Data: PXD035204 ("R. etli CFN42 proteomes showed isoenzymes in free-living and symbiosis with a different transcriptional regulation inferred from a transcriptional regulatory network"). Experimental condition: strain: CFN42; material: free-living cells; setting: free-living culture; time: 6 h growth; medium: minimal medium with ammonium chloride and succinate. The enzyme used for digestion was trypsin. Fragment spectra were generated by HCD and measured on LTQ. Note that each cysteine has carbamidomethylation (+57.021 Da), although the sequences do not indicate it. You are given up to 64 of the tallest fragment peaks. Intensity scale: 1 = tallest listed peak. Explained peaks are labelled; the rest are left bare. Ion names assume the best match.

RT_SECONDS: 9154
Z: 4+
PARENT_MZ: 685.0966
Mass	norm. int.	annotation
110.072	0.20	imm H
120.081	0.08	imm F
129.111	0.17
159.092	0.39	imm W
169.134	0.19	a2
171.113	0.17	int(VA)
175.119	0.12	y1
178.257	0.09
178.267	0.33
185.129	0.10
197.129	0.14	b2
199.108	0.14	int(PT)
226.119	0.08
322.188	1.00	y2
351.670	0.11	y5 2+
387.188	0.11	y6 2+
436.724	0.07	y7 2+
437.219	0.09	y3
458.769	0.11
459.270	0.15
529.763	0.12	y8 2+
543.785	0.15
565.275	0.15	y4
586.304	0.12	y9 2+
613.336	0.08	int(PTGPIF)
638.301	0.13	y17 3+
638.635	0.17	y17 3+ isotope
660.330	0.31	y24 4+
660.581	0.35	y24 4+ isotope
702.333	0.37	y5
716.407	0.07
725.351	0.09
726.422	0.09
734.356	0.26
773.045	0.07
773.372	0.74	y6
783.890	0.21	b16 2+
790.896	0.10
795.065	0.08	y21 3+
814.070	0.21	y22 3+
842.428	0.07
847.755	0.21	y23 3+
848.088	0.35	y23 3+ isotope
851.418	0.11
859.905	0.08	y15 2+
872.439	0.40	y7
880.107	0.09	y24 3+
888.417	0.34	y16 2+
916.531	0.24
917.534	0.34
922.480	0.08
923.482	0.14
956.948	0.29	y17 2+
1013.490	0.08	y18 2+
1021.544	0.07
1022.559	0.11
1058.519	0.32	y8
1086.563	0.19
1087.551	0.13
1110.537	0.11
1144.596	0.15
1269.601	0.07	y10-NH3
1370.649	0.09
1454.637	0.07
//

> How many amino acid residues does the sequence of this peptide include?
A total of 25 residues.

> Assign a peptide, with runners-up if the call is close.
VPTGPIFIHGGGNFGDIWVAHQDFR [0.99]